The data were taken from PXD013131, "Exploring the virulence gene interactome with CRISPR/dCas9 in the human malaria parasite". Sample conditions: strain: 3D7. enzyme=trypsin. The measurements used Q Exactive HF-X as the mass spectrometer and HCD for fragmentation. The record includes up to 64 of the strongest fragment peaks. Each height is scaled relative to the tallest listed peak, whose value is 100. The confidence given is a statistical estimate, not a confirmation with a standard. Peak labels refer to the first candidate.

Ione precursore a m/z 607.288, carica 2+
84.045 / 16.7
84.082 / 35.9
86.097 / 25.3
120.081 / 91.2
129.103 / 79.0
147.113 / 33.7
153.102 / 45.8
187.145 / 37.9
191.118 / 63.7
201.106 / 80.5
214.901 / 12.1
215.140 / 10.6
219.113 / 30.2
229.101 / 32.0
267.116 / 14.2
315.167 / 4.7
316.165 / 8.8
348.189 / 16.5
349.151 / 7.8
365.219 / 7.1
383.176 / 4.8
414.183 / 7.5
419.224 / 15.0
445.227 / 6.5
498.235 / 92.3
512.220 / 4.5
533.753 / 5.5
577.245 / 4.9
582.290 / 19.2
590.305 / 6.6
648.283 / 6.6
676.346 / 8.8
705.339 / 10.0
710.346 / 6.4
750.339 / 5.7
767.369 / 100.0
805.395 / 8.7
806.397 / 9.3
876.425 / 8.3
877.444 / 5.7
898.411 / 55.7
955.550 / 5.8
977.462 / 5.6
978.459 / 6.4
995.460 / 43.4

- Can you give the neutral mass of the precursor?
  Evaluating 2 × (m/z − 1.00728) gives 1212.561 Da.

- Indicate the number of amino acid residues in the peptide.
  Number of residues: 11.

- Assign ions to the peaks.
  imm. Q-NH3 (84.045); imm. K-NH3 (84.082); imm. F (120.081); y1-H2O (129.103); y1 (147.113); a2 (191.118); internal-PM-CO (201.106); b2 (219.113); internal-PM (229.101); b3 (316.165); y3 (348.189); internal-GQY (349.151); internal-PMGQ (414.183); y4 (419.224); y9 2+ (498.235); y10 2+ (533.753); internal-PMGQY (577.245); y5 (582.290); internal-PMGQYA (648.283); y6 (710.346); y7-NH3 (750.339); y7 (767.369); y8 (898.411); y9-H2O (977.462); y9-H2O iso1 (978.459); y9 (995.460)

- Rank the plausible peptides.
  1) FAPMGQYANSK [99%]

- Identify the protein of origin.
  Uncharacterized protein MAL13P1.336 (MAL13P1.336, Q8ID39), residues 345 to 355.